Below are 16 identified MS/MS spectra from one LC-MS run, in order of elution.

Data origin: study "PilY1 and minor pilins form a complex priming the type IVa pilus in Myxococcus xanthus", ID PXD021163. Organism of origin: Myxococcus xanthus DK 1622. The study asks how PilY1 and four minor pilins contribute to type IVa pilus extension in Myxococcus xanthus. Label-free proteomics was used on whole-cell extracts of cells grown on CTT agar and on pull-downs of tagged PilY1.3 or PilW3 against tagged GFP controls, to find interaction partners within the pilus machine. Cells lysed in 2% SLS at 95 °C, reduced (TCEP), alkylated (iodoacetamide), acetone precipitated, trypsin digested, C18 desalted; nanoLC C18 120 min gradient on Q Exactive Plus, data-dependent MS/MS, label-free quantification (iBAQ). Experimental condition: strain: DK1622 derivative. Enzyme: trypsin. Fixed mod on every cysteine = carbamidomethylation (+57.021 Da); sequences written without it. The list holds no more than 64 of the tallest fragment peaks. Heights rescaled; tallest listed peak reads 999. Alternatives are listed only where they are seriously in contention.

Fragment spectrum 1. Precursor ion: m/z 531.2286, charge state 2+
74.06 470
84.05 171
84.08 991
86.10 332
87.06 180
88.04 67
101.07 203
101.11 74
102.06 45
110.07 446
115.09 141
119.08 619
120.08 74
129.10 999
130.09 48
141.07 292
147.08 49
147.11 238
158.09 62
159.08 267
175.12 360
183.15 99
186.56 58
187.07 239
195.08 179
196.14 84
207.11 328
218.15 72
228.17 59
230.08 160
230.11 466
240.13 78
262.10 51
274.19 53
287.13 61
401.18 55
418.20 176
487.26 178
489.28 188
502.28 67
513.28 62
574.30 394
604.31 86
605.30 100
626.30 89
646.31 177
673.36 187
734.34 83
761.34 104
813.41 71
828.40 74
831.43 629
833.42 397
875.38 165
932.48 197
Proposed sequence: ADNDDLRDQ
Est. probability: 0.90
Close rivals: none
Molecular formula: C40H64N14O20; Calculated monoisotopic mass: 1060.4421 Da; Matched intensity: 20%; From protein: Lipoprotein (MXAN_5737, Q1D0E9); Position in protein: 190-198
Peaks accounted for: 86.10 = immonium L/I; 159.08 = a2; 187.07 = b2; 101.07 = immonium Q; 87.06 = immonium N; 646.31 = y5; 418.20 = y3; 84.05 = immonium Q-NH3; 875.38 = y7; 761.34 = y6; 88.04 = immonium D; 513.28 = y4-H2O; 401.18 = y3-NH3; 262.10 = y2; 147.08 = y1
Another precursor seems to contribute: TQGTVSPSGAR [z=2] - 175.12 = y1; 230.11 = b2; 287.13 = b3; 487.26 = y5; 574.30 = y6; 673.36 = y7; 831.43 = y9

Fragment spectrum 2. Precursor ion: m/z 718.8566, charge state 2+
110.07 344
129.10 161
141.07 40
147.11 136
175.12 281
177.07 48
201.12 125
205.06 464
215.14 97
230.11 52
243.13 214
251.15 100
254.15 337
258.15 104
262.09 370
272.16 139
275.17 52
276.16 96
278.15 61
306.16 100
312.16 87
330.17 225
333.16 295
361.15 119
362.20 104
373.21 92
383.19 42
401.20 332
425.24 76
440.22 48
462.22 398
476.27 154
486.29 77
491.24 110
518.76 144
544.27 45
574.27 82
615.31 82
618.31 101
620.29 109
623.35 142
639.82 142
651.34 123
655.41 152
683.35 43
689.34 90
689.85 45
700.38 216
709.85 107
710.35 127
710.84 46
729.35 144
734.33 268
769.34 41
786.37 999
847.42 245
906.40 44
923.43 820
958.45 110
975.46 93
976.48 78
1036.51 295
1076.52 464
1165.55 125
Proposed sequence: ASLELHGNATHMR
Est. probability: 0.99
Close rivals: none
Molecular formula: C59H97N21O19S; Calculated monoisotopic mass: 1435.6990 Da; Matched intensity: 59%; From protein: Ferritin (MXAN_5416, Q1D1B0); Position in protein: 87-99
Peaks accounted for: 786.37 = y7; 923.43 = y8; 462.22 = y8²⁺; 110.07 = immonium H; 254.15 = b3-H2O; 401.20 = b4; 1036.51 = y9; 175.12 = y1; 330.17 = int. SLE; 243.13 = int. LE; 518.76 = y9²⁺; 729.35 = y6; 623.35 = a6; 639.82 = y11²⁺; 272.16 = b3; 710.35 = p-NH3²⁺; 1165.55 = y10; 201.12 = int. SL; 651.34 = b6; 709.85 = p-H2O²⁺; 251.15 = int. LH; 306.16 = y2; 215.14 = int. LE-CO; 373.21 = a4; 312.16 = int. SLE-H2O; 615.31 = y5; 574.27 = y10-H2O²⁺; 976.48 = b10-H2O; 544.27 = y4; 906.40 = y8-NH3; 683.35 = y12²⁺; 383.19 = b4-H2O; 769.34 = y7-NH3; 141.07 = b2-H2O
Another precursor seems to contribute: M(+15.99)GGVTQLNEESGAK [z=2] - 147.11 = y1; 205.06 = b2; 262.09 = b3; 275.17 = y3; 361.15 = b4; 362.20 = y4; 491.24 = y5; 620.29 = y6; 734.33 = y7; 1076.52 = y10

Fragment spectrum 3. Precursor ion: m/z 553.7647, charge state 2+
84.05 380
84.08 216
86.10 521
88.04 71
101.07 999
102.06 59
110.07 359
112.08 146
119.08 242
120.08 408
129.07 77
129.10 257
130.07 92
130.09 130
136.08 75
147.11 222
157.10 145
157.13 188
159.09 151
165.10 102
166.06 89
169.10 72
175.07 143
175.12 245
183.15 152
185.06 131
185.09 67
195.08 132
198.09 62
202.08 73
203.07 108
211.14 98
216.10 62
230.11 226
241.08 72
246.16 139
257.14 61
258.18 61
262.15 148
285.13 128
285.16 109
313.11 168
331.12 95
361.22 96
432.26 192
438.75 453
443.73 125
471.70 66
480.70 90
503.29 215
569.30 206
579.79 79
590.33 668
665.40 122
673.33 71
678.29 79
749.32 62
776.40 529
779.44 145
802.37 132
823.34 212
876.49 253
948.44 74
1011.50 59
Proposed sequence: DSQWSAAVSR
Est. probability: 0.99
Close rivals: none
Molecular formula: C46H71N15O17; Calculated monoisotopic mass: 1105.5152 Da; Matched intensity: 41%; From protein: FHA domain/tetratricopeptide repeat protein (MXAN_3108, Q1D7R2); Position in protein: 454-463
Peaks accounted for: 101.07 = immonium Q; 590.33 = y6; 776.40 = y7; 84.05 = immonium Q-NH3; 175.12 = y1; 230.11 = int. SAA; 503.29 = y5; 432.26 = y4; 313.11 = b3-H2O; 159.09 = immonium W; 262.15 = y2; 175.07 = a2; 185.06 = b2-H2O; 443.73 = y8-H2O²⁺; 203.07 = b2; 361.22 = y3; 331.12 = b3; 88.04 = a1

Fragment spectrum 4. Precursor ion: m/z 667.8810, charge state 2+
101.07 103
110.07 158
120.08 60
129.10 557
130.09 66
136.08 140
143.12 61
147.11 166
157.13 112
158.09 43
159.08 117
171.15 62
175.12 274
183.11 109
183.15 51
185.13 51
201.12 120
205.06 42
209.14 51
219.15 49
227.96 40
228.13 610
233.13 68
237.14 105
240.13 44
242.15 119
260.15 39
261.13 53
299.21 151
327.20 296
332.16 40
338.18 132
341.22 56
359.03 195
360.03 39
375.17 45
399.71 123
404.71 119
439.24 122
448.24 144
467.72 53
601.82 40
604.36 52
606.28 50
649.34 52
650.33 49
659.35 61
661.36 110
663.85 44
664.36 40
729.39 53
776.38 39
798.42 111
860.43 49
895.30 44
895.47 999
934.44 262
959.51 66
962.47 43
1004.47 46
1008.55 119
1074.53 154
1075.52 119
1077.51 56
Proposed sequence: GAVVLPHGTGATVR
Est. probability: 0.90
Close rivals: none
Molecular formula: C58H99N19O17; Calculated monoisotopic mass: 1333.7466 Da; Matched intensity: 49%; From protein: Large ribosomal subunit protein uL1 (rplA, Q1D7U6); Position in protein: 64-77
Peaks accounted for: 895.47 = y9; 228.13 = b3; 327.20 = b4; 175.12 = y1; 110.07 = immonium H; 299.21 = a4; 448.24 = y9²⁺; 399.71 = y8²⁺; 439.24 = y9-H2O²⁺; 201.12 = int. TV; 1008.55 = y10; 159.08 = int. GT; 798.42 = y8; 661.36 = y7; 183.11 = int. TV-H2O; 101.07 = a2; 158.09 = y1-NH3

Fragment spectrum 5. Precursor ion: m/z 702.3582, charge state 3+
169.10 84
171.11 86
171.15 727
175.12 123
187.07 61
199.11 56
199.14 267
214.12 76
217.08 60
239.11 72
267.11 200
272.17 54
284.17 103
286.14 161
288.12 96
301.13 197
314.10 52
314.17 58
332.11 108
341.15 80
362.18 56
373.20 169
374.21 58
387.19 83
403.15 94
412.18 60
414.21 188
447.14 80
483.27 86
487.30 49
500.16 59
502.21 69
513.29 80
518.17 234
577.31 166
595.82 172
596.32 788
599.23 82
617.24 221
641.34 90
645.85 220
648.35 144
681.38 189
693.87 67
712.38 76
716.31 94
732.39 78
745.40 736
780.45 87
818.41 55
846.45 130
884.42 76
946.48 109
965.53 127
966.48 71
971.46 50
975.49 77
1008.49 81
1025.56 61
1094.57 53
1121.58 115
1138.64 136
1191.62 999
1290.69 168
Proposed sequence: VVDDTDAVVPEGQVGHLQAR
Est. probability: 0.99
Close rivals: none
Molecular formula: C89H145N27O32; Calculated monoisotopic mass: 2104.0549 Da; Matched intensity: 52%; From protein: Non-ribosomal peptide synthetase (MXAN_1603, Q1DBW8); Position in protein: 381-400
Peaks accounted for: 1191.62 = y11; 596.32 = y11²⁺; 171.15 = a2; 199.14 = b2; 645.85 = y12²⁺; 681.38 = y6; 1290.69 = y12; 286.14 = int. DAV; 965.53 = y9; 175.12 = y1; 332.11 = int. DDT; 288.12 = int. TDA; 403.15 = int. DTDA; 716.31 = b7; 780.45 = y7; 171.11 = int. AV; 483.27 = y9²⁺; 387.19 = int. TDAV; 447.14 = int. DDTD; 187.07 = int. DA; 412.18 = int. PEGQ; 217.08 = int. DT; 314.17 = b3; 374.21 = y3; 1094.57 = y10; 314.10 = int. DDT-H2O; 487.30 = y4
Another precursor seems to contribute: YHIVQAGDSCETPAGTFPR [z=3] - 272.17 = y2; 301.13 = b2; 414.21 = b3; 577.31 = y5; 641.34 = b5; 648.35 = y6; 712.38 = b6; 745.40 = y7; 846.45 = y8; 884.42 = b8; 971.46 = b9; 975.49 = y9

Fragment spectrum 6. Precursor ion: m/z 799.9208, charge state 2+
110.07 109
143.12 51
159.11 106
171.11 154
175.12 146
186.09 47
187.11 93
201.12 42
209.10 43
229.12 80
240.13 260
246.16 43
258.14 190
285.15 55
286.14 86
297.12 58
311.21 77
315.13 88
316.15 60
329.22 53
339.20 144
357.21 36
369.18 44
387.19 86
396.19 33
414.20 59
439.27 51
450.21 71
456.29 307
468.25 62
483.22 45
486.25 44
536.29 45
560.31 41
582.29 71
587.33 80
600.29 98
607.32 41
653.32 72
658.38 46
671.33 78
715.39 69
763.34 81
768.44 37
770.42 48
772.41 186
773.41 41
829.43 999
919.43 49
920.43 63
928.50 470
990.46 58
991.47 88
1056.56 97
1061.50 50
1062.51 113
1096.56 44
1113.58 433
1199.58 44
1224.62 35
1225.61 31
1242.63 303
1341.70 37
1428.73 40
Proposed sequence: VASVEGQVGGGAMPLAR
Est. probability: 0.99
Close rivals: none
Molecular formula: C67H115N21O22S; Calculated monoisotopic mass: 1597.8246 Da; Matched intensity: 77%; From protein: L-seryl-tRNA(Sec) selenium transferase (selA, Q1D729); Position in protein: 385-401
Peaks accounted for: 829.43 = y9; 928.50 = y10; 1113.58 = y12; 456.29 = y4; 1242.63 = y13; 240.13 = b3-H2O; 258.14 = b3; 772.41 = y8; 171.11 = b2; 175.12 = y1; 339.20 = b4-H2O; 159.11 = int. SV-CO; 1056.56 = y11; 187.11 = int. SV; 315.13 = int. EGQ; 387.19 = int. ASVE; 587.33 = y5; 671.33 = b7; 653.32 = b7-H2O; 715.39 = y7; 468.25 = b5-H2O; 316.15 = int. SVE; 414.20 = int. VEGQ; 297.12 = int. EGQ-H2O; 285.15 = int. GQV; 329.22 = a4; 143.12 = a2; 439.27 = y4-NH3; 186.09 = int. GQ; 658.38 = y6; 486.25 = b5; 1096.56 = y12-NH3; 246.16 = y2; 1428.73 = y15; 1341.70 = y14; 357.21 = b4; 1224.62 = y13-H2O; 1225.61 = y13-NH3
Another precursor seems to contribute: DIGLHAAGVPTDMGSR [z=2] - 229.12 = b2; 286.14 = b3; 450.21 = y4; 536.29 = b5; 607.32 = b6; 763.34 = y7; 919.43 = y9; 990.46 = y10; 1061.50 = y11

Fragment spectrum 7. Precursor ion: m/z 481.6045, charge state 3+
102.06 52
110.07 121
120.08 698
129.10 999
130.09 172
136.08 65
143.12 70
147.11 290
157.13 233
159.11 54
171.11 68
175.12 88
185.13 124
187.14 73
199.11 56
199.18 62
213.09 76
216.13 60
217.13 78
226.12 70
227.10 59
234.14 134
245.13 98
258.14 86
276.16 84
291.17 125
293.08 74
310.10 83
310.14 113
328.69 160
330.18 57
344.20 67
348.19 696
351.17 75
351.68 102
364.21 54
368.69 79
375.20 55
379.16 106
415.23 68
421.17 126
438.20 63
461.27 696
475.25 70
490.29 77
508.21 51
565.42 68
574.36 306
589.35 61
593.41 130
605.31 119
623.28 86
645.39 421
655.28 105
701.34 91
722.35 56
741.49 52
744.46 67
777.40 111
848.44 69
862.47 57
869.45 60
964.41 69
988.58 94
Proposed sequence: NPDKPFVAILGGSK
Est. probability: 0.99
Close rivals: none
Molecular formula: C66H107N17O19; Calculated monoisotopic mass: 1441.7929 Da; Matched intensity: 66%; From protein: Phosphoglycerate kinase (pgk, Q1D8J0); Position in protein: 185-198
Peaks accounted for: 129.10 = y1-H2O; 120.08 = immonium F; 348.19 = y4; 461.27 = y5; 645.39 = y7; 574.36 = y6; 147.11 = y1; 157.13 = int. AI-CO; 130.09 = y1-NH3; 234.14 = y2; 291.17 = y3; 185.13 = int. AI; 245.13 = int. PF; 988.58 = y10; 310.10 = b3-NH3; 217.13 = int. PF-CO; 213.09 = int. PD; 143.12 = int. VA-CO; 171.11 = int. VA; 415.23 = int. PFVA; 344.20 = int. PFV; 744.46 = y8; 438.20 = b4-NH3; 869.45 = b8; 216.13 = y2-H2O; 330.18 = y4-H2O

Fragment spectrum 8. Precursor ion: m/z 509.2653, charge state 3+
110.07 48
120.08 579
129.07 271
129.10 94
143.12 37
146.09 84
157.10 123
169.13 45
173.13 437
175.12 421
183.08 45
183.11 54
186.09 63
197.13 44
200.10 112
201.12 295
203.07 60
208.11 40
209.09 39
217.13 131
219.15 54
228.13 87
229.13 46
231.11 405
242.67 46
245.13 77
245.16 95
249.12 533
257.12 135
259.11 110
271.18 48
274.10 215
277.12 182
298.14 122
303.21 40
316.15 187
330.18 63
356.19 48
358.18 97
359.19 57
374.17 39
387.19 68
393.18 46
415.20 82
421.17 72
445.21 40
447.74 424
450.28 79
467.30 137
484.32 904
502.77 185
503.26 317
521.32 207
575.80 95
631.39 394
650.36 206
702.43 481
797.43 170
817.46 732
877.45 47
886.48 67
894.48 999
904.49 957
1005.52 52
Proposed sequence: EFVGAQPFEAFKR
Est. probability: 0.99
Close rivals: none
Molecular formula: C72H104N18O19; Calculated monoisotopic mass: 1524.7725 Da; Matched intensity: 43%; From protein: DSBA-like thioredoxin domain protein (MXAN_3206, Q1D7G6); Position in protein: 310-322
Peaks accounted for: 894.48 = y7; 120.08 = immonium F; 249.12 = a2; 447.74 = y7²⁺; 175.12 = y1; 503.26 = p-H2O³⁺; 521.32 = y4; 650.36 = y5; 502.77 = y8-H2O²⁺; 277.12 = b2; 797.43 = y6; 257.12 = int. GAQ; 217.13 = y3-NH3²⁺; 259.11 = b2-H2O; 358.18 = b3-H2O; 575.80 = y10²⁺; 228.13 = int. VGA; 415.20 = b4-H2O; 450.28 = y3; 1005.52 = y8-NH3; 356.19 = int. VGAQ; 877.45 = y7-NH3; 445.21 = int. PFEA; 303.21 = y2; 374.17 = int. PFE

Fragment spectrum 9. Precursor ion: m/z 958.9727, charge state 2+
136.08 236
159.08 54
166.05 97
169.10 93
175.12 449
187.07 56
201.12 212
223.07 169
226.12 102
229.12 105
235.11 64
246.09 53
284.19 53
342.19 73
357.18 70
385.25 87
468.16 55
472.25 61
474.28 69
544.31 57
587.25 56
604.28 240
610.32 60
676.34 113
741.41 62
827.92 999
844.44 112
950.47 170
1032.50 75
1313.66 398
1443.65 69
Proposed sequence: FDANRPPFQPGSELWR
Est. probability: 0.90
Close rivals: none
Molecular formula: C88H125N25O24; Calculated monoisotopic mass: 1915.9329 Da; Matched intensity: 60%; From protein: FAD-binding domain protein (MXAN_4302, Q1D4E6); Position in protein: 688-703
Peaks accounted for: 827.92 = y14²⁺; 175.12 = y1; 1313.66 = y11; 604.28 = b5; 844.44 = y7; 226.12 = int. QP; 342.19 = int. ANR; 1443.65 = b13; 474.28 = y3; 235.11 = a2; 587.25 = b5-NH3; 187.07 = int. DA; 159.08 = int. DA-CO

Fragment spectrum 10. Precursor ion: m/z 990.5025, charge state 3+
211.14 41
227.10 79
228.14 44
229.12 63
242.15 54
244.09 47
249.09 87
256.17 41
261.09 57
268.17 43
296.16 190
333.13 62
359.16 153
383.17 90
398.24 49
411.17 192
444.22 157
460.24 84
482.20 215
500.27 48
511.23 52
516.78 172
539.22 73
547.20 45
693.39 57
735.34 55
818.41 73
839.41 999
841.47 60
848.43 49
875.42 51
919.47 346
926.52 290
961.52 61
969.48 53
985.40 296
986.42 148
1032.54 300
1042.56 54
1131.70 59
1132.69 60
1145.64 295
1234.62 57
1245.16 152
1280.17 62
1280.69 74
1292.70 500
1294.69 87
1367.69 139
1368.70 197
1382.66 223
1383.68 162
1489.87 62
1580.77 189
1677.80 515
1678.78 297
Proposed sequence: DTGHAGPVLALLFPPTPTAKPGEEEPGDR
Est. probability: 0.90
Close rivals: none
Molecular formula: C132H205N35O43; Calculated monoisotopic mass: 2968.4931 Da; Matched intensity: 67%; From protein: WD domain G-beta repeat/PBS lyase HEAT-like repeat protein (MXAN_0142, Q1DFZ8); Position in protein: 219-247
Peaks accounted for: 839.41 = y16²⁺; 1677.80 = y16; 1292.70 = b13; 919.47 = b10; 1032.54 = b11; 985.40 = y9; 1145.64 = b12; 1382.66 = y13; 482.20 = b5; 1368.70 = y27-NH3²⁺; 411.17 = b4; 296.16 = int. PPT; 1580.77 = y15; 516.78 = b11²⁺; 444.22 = y4; 383.17 = a4; 460.24 = b10²⁺; 227.10 = int. EP; 539.22 = b6; 1280.17 = y25²⁺; 735.34 = b8; 969.48 = y18²⁺; 511.23 = a6; 848.43 = b9; 398.24 = int. PTAK

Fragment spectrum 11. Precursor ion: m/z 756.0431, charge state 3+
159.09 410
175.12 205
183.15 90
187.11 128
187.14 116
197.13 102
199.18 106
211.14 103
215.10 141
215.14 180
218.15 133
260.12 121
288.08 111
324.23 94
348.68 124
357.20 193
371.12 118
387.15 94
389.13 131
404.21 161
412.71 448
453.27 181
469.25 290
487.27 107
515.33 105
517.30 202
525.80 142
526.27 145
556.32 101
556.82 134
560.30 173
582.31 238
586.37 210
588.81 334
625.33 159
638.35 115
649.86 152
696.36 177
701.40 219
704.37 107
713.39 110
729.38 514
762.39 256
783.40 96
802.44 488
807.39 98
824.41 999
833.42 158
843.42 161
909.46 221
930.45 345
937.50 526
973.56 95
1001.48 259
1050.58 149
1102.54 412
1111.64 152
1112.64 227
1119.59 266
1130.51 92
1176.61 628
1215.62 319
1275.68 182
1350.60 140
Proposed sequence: VDGDTLTSAMVGPIFHVSTYR
Est. probability: 0.99
Close rivals: none
Molecular formula: C100H156N26O32S; Calculated monoisotopic mass: 2265.1100 Da; Matched intensity: 33%; From protein: Uncharacterized protein (MXAN_3286, Q1D788); Position in protein: 49-69
Peaks accounted for: 824.41 = y15-H2O²⁺; 1176.61 = y10; 588.81 = y10²⁺; 1119.59 = y9; 762.39 = y6; 909.46 = y7; 175.12 = y1; 1275.68 = y11; 560.30 = y9²⁺; 625.33 = y5; 833.42 = y15²⁺; 215.10 = b2; 389.13 = int. DGDT; 187.11 = a2; 260.12 = int. TSA; 638.35 = y11²⁺; 288.08 = int. DGD; 387.15 = b4
Another precursor seems to contribute: STWNFHLGGEYGITDALQVR [z=3] - 515.33 = y4; 586.37 = y5; 701.40 = y6; 802.44 = y7

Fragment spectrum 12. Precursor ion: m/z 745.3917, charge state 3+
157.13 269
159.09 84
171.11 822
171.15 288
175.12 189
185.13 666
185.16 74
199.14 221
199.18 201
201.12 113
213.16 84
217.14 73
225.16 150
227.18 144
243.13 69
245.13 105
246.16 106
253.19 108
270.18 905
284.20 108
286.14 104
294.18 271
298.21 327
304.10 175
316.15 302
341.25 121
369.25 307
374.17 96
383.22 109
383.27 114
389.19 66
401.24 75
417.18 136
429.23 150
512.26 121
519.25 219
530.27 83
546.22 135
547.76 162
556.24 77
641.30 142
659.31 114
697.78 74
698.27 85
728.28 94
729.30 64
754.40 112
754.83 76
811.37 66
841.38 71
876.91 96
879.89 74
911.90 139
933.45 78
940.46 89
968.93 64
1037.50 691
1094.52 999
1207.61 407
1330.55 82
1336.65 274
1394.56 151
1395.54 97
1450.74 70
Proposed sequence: AVVVLGDMLELGPGELEEHAR
Est. probability: 0.99
Close rivals: none
Molecular formula: C97H160N26O32S; Calculated monoisotopic mass: 2233.1413 Da; Matched intensity: 63%; From protein: UDP-N-acetylmuramoyl-tripeptide--D-alanyl-D-alanine ligase (murF, Q1D0S6); Position in protein: 364-384
Peaks accounted for: 1094.52 = y10; 270.18 = b3; 171.11 = b2; 1037.50 = y9; 1207.61 = y11; 298.21 = int. VVV; 369.25 = b4; 171.15 = int. VV-CO; 1336.65 = y12; 199.14 = int. VV; 519.25 = y9²⁺; 175.12 = y1; 304.10 = int. GDM; 547.76 = y10²⁺; 641.30 = y5; 417.18 = int. LGDM; 512.26 = y4; 341.25 = a4; 383.22 = y3; 246.16 = y2; 245.13 = int. ML; 286.14 = int. LGD; 374.17 = int. MLE; 876.91 = y16²⁺; 940.46 = y8; 213.16 = int. VL; 933.45 = y17²⁺; 185.16 = int. VL-CO; 217.14 = int. ML-CO; 243.13 = int. LE

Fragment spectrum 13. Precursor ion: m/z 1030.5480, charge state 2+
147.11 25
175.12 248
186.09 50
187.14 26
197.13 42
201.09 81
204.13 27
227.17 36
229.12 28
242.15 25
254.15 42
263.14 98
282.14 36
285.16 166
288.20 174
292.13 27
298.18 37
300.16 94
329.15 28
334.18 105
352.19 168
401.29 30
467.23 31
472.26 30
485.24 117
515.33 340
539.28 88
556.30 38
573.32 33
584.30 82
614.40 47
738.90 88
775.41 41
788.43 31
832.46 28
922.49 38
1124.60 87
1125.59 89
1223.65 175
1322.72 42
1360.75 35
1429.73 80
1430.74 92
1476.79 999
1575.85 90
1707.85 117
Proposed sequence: EAVGQVPGVSTLFTTPLGMR
Est. probability: 0.99
Close rivals: none
Molecular formula: C91H150N24O28S; Calculated monoisotopic mass: 2059.0772 Da; Matched intensity: 57%; From protein: Heavy metal efflux pump, CzcA family (MXAN_0983, Q1DDM9); Position in protein: 638-657
Peaks accounted for: 1476.79 = y14; 175.12 = y1; 1223.65 = y11; 285.16 = int. VGQ; 485.24 = b5; 300.16 = b3; 1575.85 = y15; 738.90 = y14²⁺; 584.30 = b6; 201.09 = b2; 186.09 = int. GQ; 254.15 = int. VPG; 197.13 = int. VP; 1322.72 = y12; 775.41 = y7; 922.49 = y8; 282.14 = b3-H2O; 573.32 = y5; 467.23 = b5-H2O; 788.43 = y15²⁺

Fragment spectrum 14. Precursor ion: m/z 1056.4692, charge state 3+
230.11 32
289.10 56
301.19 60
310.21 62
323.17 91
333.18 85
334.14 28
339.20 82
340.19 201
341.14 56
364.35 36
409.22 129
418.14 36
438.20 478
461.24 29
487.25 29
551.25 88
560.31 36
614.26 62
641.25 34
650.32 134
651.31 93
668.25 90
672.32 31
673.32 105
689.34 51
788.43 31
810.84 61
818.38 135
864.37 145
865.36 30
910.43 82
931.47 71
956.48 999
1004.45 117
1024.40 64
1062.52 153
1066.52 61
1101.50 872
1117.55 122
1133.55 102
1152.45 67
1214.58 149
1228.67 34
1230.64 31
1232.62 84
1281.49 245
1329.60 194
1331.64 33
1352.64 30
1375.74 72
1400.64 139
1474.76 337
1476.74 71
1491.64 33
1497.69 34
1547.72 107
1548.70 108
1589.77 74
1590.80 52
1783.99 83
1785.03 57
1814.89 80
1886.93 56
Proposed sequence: APDHSCPVCQEPLEFADLPGEFFDYAR
Est. probability: 0.99
Close rivals: none
Molecular formula: C141H199N35O45S2; Calculated monoisotopic mass: 3166.3801 Da; Matched intensity: 44%; From protein: non-specific serine/threonine protein kinase (MXAN_4557, Q1D3P8); Position in protein: 140-166
Peaks accounted for: 1101.50 = y9; 1281.49 = b11; 340.19 = int. EPL; 1329.60 = y11; 1214.58 = y10; 864.37 = b8; 1400.64 = y12; 818.38 = y6; 409.22 = y3; 1004.45 = y8; 1548.70 = y26²⁺; 1547.72 = y13; 673.32 = int. PLEFAD; 668.25 = b6; 551.25 = y9²⁺; 1152.45 = b10; 1024.40 = b9; 614.26 = int. PVCQE; 810.84 = b14²⁺; 418.14 = int. CQE; 641.25 = b11²⁺; 1491.64 = b13; 487.25 = int. PLEF; 461.24 = int. LEFA; 334.14 = int. FAD

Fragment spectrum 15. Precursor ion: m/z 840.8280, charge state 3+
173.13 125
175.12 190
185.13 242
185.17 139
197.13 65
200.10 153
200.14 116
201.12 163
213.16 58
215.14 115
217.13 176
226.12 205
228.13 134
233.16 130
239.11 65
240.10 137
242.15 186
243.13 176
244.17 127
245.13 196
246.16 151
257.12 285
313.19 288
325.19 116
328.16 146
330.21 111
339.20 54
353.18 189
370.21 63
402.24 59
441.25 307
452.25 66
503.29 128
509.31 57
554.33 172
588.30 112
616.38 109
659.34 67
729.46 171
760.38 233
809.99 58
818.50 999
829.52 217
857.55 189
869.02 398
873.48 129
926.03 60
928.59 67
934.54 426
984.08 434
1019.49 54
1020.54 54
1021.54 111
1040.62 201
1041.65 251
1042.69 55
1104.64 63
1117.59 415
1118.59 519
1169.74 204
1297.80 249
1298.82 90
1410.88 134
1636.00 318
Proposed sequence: LAQQLVMTPQLQQAIKLLQLSR
Est. probability: 0.99
Close rivals: none
Molecular formula: C112H198N32O31S; Calculated monoisotopic mass: 2519.4621 Da; Matched intensity: 62%; From protein: RNA polymerase sigma-54 factor (rpoN, Q1DDF1); Position in protein: 11-32
Peaks accounted for: 818.50 = y14²⁺; 984.08 = y17²⁺; 934.54 = y16²⁺; 869.02 = y15²⁺; 1636.00 = y14; 441.25 = b4; 313.19 = b3; 257.12 = int. QQ; 1297.80 = y11; 185.13 = b2; 226.12 = int. PQ; 1169.74 = y10; 1040.62 = y18²⁺; 245.13 = y2-NH3; 175.12 = y1; 857.55 = y7; 242.15 = int. QL; 554.33 = b5; 729.46 = y6; 201.12 = int. LS; 200.10 = int. AQ; 328.16 = int. AQQ; 185.17 = int. LV-CO; 1410.88 = y12; 503.29 = y4; 173.13 = int. LS-CO; 616.38 = y5; 370.21 = int. QQL; 1104.64 = y19²⁺; 926.03 = y16-NH3²⁺; 213.16 = int. LV; 809.99 = y14-NH3²⁺; 339.20 = int. PQL
Another precursor seems to contribute: IELSAAMETDINLPFLTADATGPK [z=3] - 243.13 = b2; 244.17 = y2; 588.30 = y6; 659.34 = y7; 760.38 = y8; 1020.54 = y10; 1117.59 = y11

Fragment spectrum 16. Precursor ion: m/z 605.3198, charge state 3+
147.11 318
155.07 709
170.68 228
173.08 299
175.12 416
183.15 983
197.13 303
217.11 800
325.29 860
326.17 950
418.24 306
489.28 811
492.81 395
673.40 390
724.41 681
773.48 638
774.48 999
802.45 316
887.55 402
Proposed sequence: DGADWLALGIEALAATAR
Est. probability: 0.90
Close rivals: none
Molecular formula: C80H128N22O26; Calculated monoisotopic mass: 1812.9370 Da; Matched intensity: 21%; From protein: Uncharacterized protein (MXAN_4289, Q1D4F9); Position in protein: 471-488
Peaks accounted for: 489.28 = y5; 175.12 = y1; 673.40 = y7; 802.45 = y8; 418.24 = y4